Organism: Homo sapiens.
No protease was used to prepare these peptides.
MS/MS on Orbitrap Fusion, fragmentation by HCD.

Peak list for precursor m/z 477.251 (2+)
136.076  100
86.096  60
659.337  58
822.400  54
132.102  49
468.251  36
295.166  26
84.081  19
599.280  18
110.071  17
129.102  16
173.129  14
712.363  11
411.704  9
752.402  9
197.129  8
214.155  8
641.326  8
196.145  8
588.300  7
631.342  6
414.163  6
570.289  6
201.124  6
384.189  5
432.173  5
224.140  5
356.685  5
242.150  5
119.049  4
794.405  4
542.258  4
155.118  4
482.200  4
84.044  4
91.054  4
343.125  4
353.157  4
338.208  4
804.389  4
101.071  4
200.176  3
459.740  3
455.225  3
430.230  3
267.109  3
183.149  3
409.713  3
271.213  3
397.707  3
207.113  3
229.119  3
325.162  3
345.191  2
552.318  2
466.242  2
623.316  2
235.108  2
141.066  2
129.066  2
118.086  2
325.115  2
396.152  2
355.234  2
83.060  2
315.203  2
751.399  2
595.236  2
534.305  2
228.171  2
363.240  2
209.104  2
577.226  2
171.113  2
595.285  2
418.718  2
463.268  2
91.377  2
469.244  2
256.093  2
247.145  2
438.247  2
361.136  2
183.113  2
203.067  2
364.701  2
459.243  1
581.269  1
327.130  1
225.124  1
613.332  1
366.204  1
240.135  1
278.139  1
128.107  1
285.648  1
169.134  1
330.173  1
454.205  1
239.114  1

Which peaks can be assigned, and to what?
132.102 [y1+ +L], 295.166 [y2+ +Y], 366.204 [y3+ +A], 228.171 [b2+ +KV], 315.203 [b3+ +S], 430.230 [b4+ +D], 588.300 [b6+ +GT], 659.337 [b7+ +A], 330.173 [b7++], 822.400 [b8+ +Y], 411.704 [b8++], 469.244 [b5-H2O+], 570.289 [b6-H2O+], 285.648 [b6-H2O++], 641.326 [b7-H2O+], 804.389 [b8-H2O+], 200.176 [a2+], 631.342 [a7+], 794.405 [a8+], 468.251 [prec-H2O++], 203.067 [internal SD], 207.113 [internal AY-CO], 235.108 [internal AY], 361.136 [internal SDGT], 84.081 [imm K-NH3], 86.096 [imm L/I], 136.076 [imm Y]

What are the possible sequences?
1) KVSDGTAYL (confidence 99%)
Looks chimeric with: QLLGSAHEV, charge 2, m/z 477.26; its peaks: 118.086 [y1+], 242.150 [b2+], 355.234 [b3+], 384.189 [y3+], 455.225 [y4+], 542.258 [y5+], 599.280 [y6+], 712.363 [y7+]